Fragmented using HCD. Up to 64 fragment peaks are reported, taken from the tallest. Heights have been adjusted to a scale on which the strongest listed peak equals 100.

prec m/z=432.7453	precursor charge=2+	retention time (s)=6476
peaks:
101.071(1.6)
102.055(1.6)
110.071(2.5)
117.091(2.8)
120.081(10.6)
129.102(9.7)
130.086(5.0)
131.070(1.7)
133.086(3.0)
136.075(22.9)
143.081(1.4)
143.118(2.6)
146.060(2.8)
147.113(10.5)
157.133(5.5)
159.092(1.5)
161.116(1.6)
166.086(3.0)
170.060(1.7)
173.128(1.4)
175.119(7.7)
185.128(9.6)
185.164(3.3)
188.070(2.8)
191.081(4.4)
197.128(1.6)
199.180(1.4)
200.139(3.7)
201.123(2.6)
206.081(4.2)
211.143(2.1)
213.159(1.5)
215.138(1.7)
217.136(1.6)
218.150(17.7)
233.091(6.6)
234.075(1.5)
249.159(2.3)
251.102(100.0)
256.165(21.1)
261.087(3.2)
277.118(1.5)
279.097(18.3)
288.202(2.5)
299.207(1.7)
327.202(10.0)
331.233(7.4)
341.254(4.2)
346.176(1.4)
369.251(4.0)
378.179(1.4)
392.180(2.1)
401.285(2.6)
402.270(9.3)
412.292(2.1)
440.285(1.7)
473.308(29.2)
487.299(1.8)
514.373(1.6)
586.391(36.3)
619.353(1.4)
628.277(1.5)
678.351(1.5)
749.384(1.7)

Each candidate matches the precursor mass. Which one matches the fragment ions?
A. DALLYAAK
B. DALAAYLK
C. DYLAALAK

DYLAALAK, labeled C. Matched b and y ions by option: 2 for A, 1 for B and 8 for C.

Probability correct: 99%
Peak labels: {"251.102": "a2", "586.391": "y6", "473.308": "y5", "136.075": "Y immonium", "256.165": "LAA internal", "279.097": "b2", "218.150": "y2", "147.113": "y1", "327.202": "AALA internal", "129.102": "y1-H2O", "185.128": "LA internal", "402.270": "y4", "331.233": "y3", "157.133": "LA-CO internal", "130.086": "y1-NH3", "369.251": "LAAL internal", "200.139": "y2-H2O", "261.087": "b2-H2O", "201.123": "y2-NH3", "392.180": "b3", "143.081": "AA internal"}